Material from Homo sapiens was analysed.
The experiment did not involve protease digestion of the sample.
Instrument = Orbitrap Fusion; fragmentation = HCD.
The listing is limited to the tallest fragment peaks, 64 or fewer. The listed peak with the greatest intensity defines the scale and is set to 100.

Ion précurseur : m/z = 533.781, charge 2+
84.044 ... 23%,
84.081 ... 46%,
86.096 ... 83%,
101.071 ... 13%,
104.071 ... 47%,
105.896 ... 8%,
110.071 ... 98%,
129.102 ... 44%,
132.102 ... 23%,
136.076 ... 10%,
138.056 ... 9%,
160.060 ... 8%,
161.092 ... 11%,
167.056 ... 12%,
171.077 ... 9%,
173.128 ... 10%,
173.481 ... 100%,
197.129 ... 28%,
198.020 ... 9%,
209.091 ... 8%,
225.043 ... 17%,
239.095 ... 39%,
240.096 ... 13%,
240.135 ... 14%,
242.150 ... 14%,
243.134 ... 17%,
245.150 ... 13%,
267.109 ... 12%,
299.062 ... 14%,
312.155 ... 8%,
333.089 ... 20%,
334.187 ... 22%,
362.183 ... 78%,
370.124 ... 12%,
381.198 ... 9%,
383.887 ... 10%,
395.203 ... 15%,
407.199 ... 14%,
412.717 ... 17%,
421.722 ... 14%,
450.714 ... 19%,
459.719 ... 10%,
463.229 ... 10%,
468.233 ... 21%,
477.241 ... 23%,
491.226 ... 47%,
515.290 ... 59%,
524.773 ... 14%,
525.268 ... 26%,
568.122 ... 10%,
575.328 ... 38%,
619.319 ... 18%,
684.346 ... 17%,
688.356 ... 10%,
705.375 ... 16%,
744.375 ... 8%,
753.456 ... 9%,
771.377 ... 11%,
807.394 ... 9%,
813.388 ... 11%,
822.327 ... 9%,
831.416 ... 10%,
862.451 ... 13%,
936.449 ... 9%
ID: (pyro)-QLHEKTSQL (99%)
Modified residues: cyclisation to pyroglutamate on the N-terminus
Explained intensity: 49%
Bond coverage: 6 of 8
Species: Homo sapiens
Neutral mass: 1065.547 Da
Order not shown by the fragments: Q1-L2, T6-S7
Fragment assignments:
132.102,y1
705.375,y6
421.722,y7 2+
362.183,b3
491.226,b4
619.319,b5
807.394,b7
468.233,b8 2+
242.150,y2-H2O
243.134,y2-NH3
688.356,y6-NH3
412.717,y7-H2O 2+
395.203,b7-H2O 2+
459.719,b8-NH3 2+
84.044,a1
197.129,a2
334.187,a3
463.229,a4
524.773,prec-H2O 2+
525.268,prec-NH3 2+
267.109,internal HE
84.081,imm. K-NH3
86.096,imm. L/I
101.071,imm. Q
110.071,imm. H